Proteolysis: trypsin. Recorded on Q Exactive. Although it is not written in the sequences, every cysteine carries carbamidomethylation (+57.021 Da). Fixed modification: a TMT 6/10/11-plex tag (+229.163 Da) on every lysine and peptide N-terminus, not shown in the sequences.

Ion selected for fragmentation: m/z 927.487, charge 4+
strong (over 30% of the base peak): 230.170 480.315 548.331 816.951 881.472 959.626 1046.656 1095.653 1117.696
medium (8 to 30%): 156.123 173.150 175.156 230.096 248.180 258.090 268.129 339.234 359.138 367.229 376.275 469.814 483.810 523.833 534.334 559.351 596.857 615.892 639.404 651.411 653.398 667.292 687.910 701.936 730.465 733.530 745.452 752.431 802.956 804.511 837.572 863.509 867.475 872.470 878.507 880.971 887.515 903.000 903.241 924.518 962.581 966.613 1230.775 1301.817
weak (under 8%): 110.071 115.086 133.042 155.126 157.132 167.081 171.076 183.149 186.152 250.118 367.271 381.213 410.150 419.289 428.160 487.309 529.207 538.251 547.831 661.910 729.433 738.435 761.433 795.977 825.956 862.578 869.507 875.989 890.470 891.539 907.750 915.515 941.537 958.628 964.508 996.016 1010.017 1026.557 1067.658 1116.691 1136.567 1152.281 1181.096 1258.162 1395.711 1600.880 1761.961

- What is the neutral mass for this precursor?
  3705.919 Da, the result of (m/z minus 1.00728) times 4.

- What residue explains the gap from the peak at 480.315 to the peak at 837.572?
  They sit 357.257 apart, and that matches lysine (K) with a TMT 6/10/11-plex tag (residue mass 357.258).

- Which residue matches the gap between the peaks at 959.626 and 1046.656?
  Here the gap is 87.030, a match for serine (S) with its residue mass of 87.032.

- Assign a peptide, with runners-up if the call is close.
  HIKEEPLS(ph)EEEPCTSTAIASPEKK - 0.99

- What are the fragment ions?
  110.071: imm H
133.042: imm C(cam)
230.096: int PC-CO
230.170: tag ion
258.090: int PC
339.234: a(1)
359.138: int PCT
367.229: b(1)
367.271: y(2)++
376.275: y(1)
419.289: b(3)++
480.315: b(2)
483.810: b(4)++
487.309: int KE
523.833: y(5)++
548.331: b(5)++
559.351: y(6)++
596.857: b(6)++
615.892: y(7)++
651.411: y(8)++
653.398: b(7)++
687.910: b(8)-H3PO4++
701.936: y(9)++
729.433: int IKEE
733.530: y(2)
745.452: y(10)++
752.431: b(9)-H3PO4++
795.977: y(11)++
816.951: b(10)-H3PO4++
837.572: b(3)
862.578: y(3)
867.475: y(12)-NH3++
875.989: y(12)++
881.472: b(11)-H3PO4++
903.000: precursor-H3PO4++++
915.515: y(13)-H2O++
924.518: y(13)++
959.626: y(4)
966.613: b(4)
1010.017: b(13)-H3PO4++
1046.656: y(5)
1067.658: a(5)
1095.653: b(5)
1117.696: y(6)
1230.775: y(7)
1301.817: y(8)

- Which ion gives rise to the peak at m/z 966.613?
  Assignment for m/z 966.613: b(4), i.e. the first 4 residues (HIKE), charge 1+.